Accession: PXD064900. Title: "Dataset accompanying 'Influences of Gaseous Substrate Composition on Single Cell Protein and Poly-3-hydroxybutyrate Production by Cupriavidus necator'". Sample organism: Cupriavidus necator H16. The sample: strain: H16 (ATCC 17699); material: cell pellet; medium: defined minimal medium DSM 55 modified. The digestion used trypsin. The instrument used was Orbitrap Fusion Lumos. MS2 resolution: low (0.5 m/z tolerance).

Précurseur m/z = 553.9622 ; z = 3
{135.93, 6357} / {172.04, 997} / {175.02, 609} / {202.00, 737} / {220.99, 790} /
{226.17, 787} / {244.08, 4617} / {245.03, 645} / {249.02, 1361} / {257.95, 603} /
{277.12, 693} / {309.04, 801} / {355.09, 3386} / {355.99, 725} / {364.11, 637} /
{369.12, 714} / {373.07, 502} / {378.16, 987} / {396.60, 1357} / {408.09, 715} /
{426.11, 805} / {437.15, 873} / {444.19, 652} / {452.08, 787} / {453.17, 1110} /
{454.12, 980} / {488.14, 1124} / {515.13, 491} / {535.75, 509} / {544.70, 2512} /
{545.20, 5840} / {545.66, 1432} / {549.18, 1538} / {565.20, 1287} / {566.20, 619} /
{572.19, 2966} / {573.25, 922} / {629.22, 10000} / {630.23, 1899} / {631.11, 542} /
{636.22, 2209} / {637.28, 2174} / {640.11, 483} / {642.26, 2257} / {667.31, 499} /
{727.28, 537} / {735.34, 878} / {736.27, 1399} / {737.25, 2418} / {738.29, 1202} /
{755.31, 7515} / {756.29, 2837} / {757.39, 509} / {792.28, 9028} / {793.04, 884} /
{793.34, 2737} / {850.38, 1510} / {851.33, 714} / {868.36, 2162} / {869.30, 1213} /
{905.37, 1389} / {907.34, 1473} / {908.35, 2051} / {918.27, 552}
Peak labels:
- y(2), 244.08
- y(3), 373.07
- y(4), 444.19
- y(5), 515.13
- y(6), 572.19
- y(7), 629.22
- y(8), 792.28
- y(8)^2, 396.60
- y(9), 905.37
- y(9)^2, 453.17
- b(2), 202.00
- b(5), 488.14
- b(7), 642.26
- b(8), 755.31
- b(8)^2, 378.16
- b(9), 868.36
- b(11)^2, 545.20
- y(3)-H2O, 355.09
- b(9)-H2O, 850.38
- b(11)-H2O^2, 535.75
- immonium Y, 135.93
- y(3)-H2O+i, 355.99
- y(7)+i, 630.23
- b(8)+i, 756.29
- b(9)+i, 869.30
Top candidate: NSGKTPGIIYGGAAEPK 0.99
Explained intensity: 63% | Bonds covered: 11 of 16 | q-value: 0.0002 | Source protein: Large ribosomal subunit protein bL25 (rplY, Q0KEP9) | Residues whose order the peaks leave open: N1-S2, G3-T5, P6-G7, P16-K17